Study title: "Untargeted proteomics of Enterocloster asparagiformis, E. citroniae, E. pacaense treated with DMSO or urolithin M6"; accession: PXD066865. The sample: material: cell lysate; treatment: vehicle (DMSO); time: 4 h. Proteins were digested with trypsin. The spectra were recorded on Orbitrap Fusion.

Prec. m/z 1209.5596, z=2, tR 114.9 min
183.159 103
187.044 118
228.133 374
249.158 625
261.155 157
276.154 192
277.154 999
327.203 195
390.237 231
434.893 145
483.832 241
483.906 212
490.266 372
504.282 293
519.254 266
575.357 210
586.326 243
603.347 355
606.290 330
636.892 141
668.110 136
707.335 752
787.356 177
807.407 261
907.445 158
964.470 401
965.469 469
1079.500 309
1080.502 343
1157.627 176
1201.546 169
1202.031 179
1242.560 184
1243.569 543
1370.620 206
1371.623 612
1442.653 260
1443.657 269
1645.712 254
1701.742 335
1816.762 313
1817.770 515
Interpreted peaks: internal-IN = 228.133, a2 = 249.158, y2 = 276.154, b2 = 277.154, internal-INV = 327.203, b3 = 390.237, b4 = 504.282, y4 = 519.254, a5 = 575.357, b5-NH3 = 586.326, b5 = 603.347, y5 = 606.290, y6 = 707.335, y8 = 907.445, y9 = 964.470, y9 isotope = 965.469, y10 = 1079.500, y10 isotope = 1080.502, y11 = 1242.560, y13 = 1370.620
Suggested sequence: YLINVDGSDAGAYDGTVTSGWEK [firm, 99%]
Monoisotopic mass: 2417.1023 Da; Cleavages seen: 13 of 22; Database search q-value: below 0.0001; Source protein: Choline-binding protein (ABID13_002363, A0ABV2FXH9); Position in protein: 158-180; Neutral mass: 2417.105 Da